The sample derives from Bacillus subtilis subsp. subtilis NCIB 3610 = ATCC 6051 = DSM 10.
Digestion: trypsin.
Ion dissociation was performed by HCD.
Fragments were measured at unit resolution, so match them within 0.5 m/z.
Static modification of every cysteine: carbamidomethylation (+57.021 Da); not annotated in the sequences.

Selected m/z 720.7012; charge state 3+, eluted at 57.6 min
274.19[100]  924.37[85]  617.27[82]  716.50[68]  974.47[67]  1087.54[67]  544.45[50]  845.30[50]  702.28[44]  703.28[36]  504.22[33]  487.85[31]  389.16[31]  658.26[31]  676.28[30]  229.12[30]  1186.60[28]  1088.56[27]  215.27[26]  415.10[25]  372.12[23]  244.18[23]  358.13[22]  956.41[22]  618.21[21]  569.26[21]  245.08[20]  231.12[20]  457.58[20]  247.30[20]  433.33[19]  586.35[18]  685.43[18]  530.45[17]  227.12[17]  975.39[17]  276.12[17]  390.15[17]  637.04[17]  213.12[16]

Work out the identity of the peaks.
274.19  y2 +VR
389.16  y3 +D
504.22  y4 +D
617.27  y5 +I
716.50  y6 +V
845.30  y7 +E
974.47  y8 +E
487.85  y8(2+)
229.12  b4(2+)
569.26  b5 +I
924.37  b8 +PEE
1087.54  b9 +Y
544.45  b9(2+)
1186.60  b10 +V
658.26  b11(2+) +E
372.12  y3-NH3
956.41  y8-H2O
618.21  y5 13C
975.39  y8 13C
1088.56  b9 13C

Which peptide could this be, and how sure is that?
EGIRIPEEYVEEVIDDVR
ID confidence: 99%

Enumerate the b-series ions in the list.
b4, b5, b8, b9, b10 and b11.

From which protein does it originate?
Uncharacterized protein (zpdR, S5DTQ0), residues 65 to 82.

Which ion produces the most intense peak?
m/z 274.19 is labelled y2, which refers to the last 2 residues (VR), charge 1+.